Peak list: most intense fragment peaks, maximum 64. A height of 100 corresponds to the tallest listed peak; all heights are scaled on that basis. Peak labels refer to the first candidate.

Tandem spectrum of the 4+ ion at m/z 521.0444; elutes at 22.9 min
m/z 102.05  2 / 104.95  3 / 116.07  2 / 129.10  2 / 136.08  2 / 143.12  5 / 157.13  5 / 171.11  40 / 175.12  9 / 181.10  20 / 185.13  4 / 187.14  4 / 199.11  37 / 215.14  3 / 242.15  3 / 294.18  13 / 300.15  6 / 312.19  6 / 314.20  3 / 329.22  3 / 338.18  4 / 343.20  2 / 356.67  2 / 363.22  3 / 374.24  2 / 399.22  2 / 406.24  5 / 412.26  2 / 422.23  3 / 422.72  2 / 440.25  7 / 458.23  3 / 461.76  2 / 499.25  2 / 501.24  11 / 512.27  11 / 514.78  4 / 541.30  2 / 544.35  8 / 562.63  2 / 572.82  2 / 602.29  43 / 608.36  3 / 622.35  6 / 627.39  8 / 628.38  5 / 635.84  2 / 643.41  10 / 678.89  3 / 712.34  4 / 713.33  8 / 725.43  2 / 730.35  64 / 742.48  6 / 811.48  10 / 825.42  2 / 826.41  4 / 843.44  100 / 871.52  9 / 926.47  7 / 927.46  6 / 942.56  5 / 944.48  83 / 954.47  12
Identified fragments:
627.39	y5
314.20	y5++
811.48	y7
406.24	y7++
185.13	b2
514.78	b9++
635.84	b11++
129.10	y1-H2O
461.76	y8-H2O++
157.13	a2
102.05	Imm-E
Putative peptide: LALVHDHIEIEPSPIRNK, tentative, 60%; alternatively another sequence or form, tentative, 40%
Precursor neutral mass: 2080.148 Da
Further peaks fit a co-eluting peptide: VAEVVGIGAVK/2 at m/z 521.32, with b2 171.11, b3 300.15, y4 374.24, b4 399.22, y6 544.35, y7 643.41, y8 742.48, y9 871.52, y10 942.56

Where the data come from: This one is from Akkermansia muciniphila ATCC BAA-835. Sample details: strain: MucT (ATCC BAA-835); material: cells; medium: basal medium; treatment: vehicle control; time: 12 h. The proteins had been digested by trypsin. The fragmentation method was HCD, and the measurements were made on Orbitrap Exploris 480.